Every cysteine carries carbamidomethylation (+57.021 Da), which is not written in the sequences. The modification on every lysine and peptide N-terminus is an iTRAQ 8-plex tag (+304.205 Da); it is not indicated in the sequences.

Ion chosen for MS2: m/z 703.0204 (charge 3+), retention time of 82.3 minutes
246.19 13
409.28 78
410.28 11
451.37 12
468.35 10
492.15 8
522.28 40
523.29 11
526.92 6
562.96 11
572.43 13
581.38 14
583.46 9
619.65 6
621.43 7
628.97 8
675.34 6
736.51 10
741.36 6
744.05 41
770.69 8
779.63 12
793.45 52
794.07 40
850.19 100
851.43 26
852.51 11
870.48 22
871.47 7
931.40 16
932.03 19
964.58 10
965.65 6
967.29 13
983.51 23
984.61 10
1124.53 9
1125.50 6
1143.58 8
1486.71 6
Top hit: YLCELCLDDVLYAR
Probability correct: 0.99
Modified residues: only the fixed ones
Theoretical neutral mass: 2106.0433 Da
Matched intensity: 77%
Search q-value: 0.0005
Measured neutral mass: 2106.039 Da
Order taken from the database: none
Fragment matches: y2 = 246.19; y3 = 409.28; y3 M+1 = 410.28; b1 = 468.35; y4 = 522.28; y4 M+1 = 523.29; y9^2 = 562.96; b6^2 = 572.43; b2 = 581.38; y5 = 621.43; b7^2 = 628.97; y6 = 736.51; b3 = 741.36; b9^2 = 744.05; b10^2 = 793.45; b11^2 = 850.19; b4 = 870.48; b4 M+1 = 871.47; b12^2 = 931.40; y8 = 964.58; y8 M+1 = 965.65; b13^2 = 967.29; b5 = 983.51; b5 M+1 = 984.61; y9 = 1124.53; b6 = 1143.58; b9 = 1486.71

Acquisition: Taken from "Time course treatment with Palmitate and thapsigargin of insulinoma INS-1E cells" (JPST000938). The sample analysed here came from Rattus rattus. Sample details: material: INS-1E insulinoma cells; strain: INS-1E. Cleaved with trypsin. Measured on LTQ Orbitrap Velos (CID). The fragment scans are low resolution (about ±0.5 m/z).